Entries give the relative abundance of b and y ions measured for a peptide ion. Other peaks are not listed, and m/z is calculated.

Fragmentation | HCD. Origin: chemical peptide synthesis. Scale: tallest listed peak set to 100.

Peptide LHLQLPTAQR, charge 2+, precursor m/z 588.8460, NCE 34
926.54, 89 y8; 813.46, 56 y7; 685.40, 26 y6; 605.38, 4 b5; 572.32, 50 y5;
532.30, 26 y9++; 492.29, 12 b4; 475.26, 1 y4; 402.24, 1 b7++; 374.21, 1 y3;
364.23, 29 b3; 303.18, 3 y2; 251.15, 100 b2; 175.12, 14 y1

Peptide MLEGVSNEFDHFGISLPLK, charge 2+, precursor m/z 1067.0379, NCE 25
1776.83, 29 b16; 1603.81, 29 y14; 1273.69, 14 y11; 1126.63, 29 y10; 944.98, 43 y17++;
880.45, 43 y16++; 802.41, 14 y14++; 727.47, 29 y7; 557.37, 29 y5; 357.25, 100 y3

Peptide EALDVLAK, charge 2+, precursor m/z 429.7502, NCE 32
729.45, 5 y7; 658.41, 36 y6; 545.33, 100 y5; 430.30, 52 y4; 331.23, 54 y3;
329.71, 5 y6++; 218.15, 75 y2; 201.09, 10 b2; 147.11, 44 y1

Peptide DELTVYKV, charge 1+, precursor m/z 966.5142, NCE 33
722.44, 4 y6; 721.34, 2 b6; 609.36, 7 y5; 558.28, 9 b5; 508.31, 9 y4;
459.21, 72 b4; 409.24, 37 y3; 358.16, 54 b3; 246.18, 50 y2; 245.08, 100 b2

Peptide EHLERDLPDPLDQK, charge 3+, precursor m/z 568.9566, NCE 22
893.45, 14 b7; 812.41, 57 y7; 719.88, 100 y12++; 715.85, 86 b12++; 663.34, 29 y11++;
600.34, 86 y5; 553.27, 71 b9++; 447.23, 43 b7++; 406.71, 57 y7++; 275.17, 71 y2;
267.11, 29 b2

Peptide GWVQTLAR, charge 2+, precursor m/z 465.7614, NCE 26
687.41, 91 y6; 588.35, 89 y5; 460.29, 40 y4; 437.25, 1 y7++; 359.24, 8 y3;
344.21, 8 y6++; 343.18, 10 b3; 294.68, 1 y5++; 246.16, 7 y2; 244.11, 100 b2;
175.12, 4 y1

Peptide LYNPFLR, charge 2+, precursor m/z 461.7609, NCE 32
809.43, 29 y6; 646.37, 100 y5; 532.32, 81 y4; 435.27, 5 y3; 391.20, 3 b3;
288.20, 5 y2; 277.15, 20 b2; 266.67, 9 y4++; 175.12, 12 y1

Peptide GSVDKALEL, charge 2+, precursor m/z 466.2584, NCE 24
800.41, 100 b8; 787.46, 38 y7; 688.39, 69 y6; 671.37, 51 b7; 573.36, 9 y5;
558.29, 16 b6; 487.25, 4 b5; 445.27, 1 y4; 437.75, 2 y8++; 400.71, 8 b8++;
394.23, 27 y7++; 374.23, 2 y3; 359.16, 5 b4; 336.19, 2 b7++; 261.14, 12 y2;
244.13, 7 b3; 145.06, 18 b2; 132.10, 74 y1

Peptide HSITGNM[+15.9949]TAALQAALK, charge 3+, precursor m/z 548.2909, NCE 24
1000.45, 6 b10; 929.41, 4 b9; 886.54, 30 y9; 858.38, 6 b8; 785.49, 55 y8;
757.33, 13 b7; 714.45, 100 y7; 709.89, 26 y14++; 643.41, 40 y6; 610.29, 40 b6;
530.33, 21 y5; 500.73, 2 b10++; 496.25, 4 b5; 465.21, 9 b9++; 439.23, 2 b4;
429.69, 19 b8++; 402.27, 11 y4; 379.17, 51 b7++; 338.18, 2 b3; 331.23, 2 y3;
305.65, 2 b6++; 260.20, 6 y2; 225.10, 2 b2; 147.11, 15 y1

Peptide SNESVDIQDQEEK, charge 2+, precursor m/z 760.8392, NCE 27
1319.60, 15 y11; 1190.55, 45 y10; 1103.52, 33 y9; 1004.45, 100 y8; 988.42, 2 b9;
889.43, 26 y7; 776.34, 42 y6; 745.34, 4 b7; 717.32, 2 y12++; 660.30, 3 y11++;
648.28, 24 y5; 632.25, 8 b6; 552.26, 1 y9++; 533.26, 10 y4; 517.23, 5 b5;
418.16, 14 b4; 405.20, 6 y3; 331.12, 32 b3; 276.16, 6 y2; 202.08, 45 b2;
147.11, 4 y1

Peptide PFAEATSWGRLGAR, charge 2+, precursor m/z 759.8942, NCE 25
1344.67, 36 b13; 1103.53, 9 b10; 711.37, 18 y13++; 672.84, 9 b13++; 637.83, 18 y12++;
617.29, 9 b6; 537.79, 100 y10++; 516.25, 18 b5; 445.21, 18 b4; 416.26, 27 y4;
316.17, 27 b3; 245.13, 27 b2; 175.12, 64 y1

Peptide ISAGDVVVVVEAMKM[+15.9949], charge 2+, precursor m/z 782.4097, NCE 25
1450.73, 9 y14; 1398.77, 3 b14; 1363.70, 18 y13; 1292.66, 19 y12; 1270.67, 3 b13;
1235.64, 10 y11; 1139.63, 7 b12; 1120.61, 22 y10; 1068.59, 5 b11; 1021.54, 88 y9;
939.55, 11 b10; 922.47, 100 y8; 840.48, 18 b9; 823.41, 75 y7; 741.41, 28 b8;
725.87, 8 y14++; 724.34, 60 y6; 682.35, 6 y13++; 646.83, 1 y12++; 642.35, 43 b7;
625.27, 46 y5; 543.28, 42 b6; 496.23, 30 y4; 444.21, 31 b5; 425.19, 21 y3;
329.18, 8 b4; 294.15, 37 y2; 272.16, 4 b3; 201.12, 29 b2; 166.05, 27 y1

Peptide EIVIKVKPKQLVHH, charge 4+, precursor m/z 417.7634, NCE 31
986.59, 2 y8; 858.49, 12 y7; 761.44, 2 y6; 663.92, 7 y11++; 633.35, 6 y5;
607.38, 48 y10++; 543.33, 19 y9++; 505.29, 11 y4; 504.99, 5 b13+++; 493.80, 11 y8++;
475.97, 24 y12+++; 442.95, 31 y11+++; 429.75, 20 y7++; 405.26, 16 y10+++; 392.20, 12 y3;
381.22, 1 y6++; 342.20, 1 b3; 293.14, 14 y2; 286.84, 2 y7+++; 243.13, 5 b2;
169.10, 2 y4+++; 156.08, 100 y1